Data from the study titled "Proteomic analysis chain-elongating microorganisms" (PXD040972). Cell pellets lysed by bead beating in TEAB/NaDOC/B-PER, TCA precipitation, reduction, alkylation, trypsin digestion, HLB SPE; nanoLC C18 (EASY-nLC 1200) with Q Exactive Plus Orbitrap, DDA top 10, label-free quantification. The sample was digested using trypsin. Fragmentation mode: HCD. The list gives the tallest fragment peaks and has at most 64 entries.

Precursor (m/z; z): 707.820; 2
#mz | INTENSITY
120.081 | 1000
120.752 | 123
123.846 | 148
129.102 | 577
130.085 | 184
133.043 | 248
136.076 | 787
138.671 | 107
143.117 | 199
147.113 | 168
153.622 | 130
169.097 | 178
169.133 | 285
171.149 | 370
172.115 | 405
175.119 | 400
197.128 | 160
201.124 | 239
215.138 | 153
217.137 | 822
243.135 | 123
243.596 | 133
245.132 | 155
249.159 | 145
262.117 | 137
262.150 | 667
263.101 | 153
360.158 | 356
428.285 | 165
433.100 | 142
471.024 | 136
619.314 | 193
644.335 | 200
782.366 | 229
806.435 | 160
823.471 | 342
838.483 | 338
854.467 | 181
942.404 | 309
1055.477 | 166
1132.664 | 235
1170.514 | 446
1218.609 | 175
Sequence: MLDLC(+57.02)YLEDSR [0.99]
PTMs: carbamidomethylation on C5 | Formula: C59H95N15O21S2 | Bond coverage: 7 of 10
Peak annotations: 133.043: C(cam) immonium, 136.076: Y immonium, 175.119: y1, 217.137: a2, 245.132: b2, 262.150: y2, 360.158: b3, 619.314: y5, 782.366: y6, 942.404: y7, 1055.477: y8, 1170.514: y9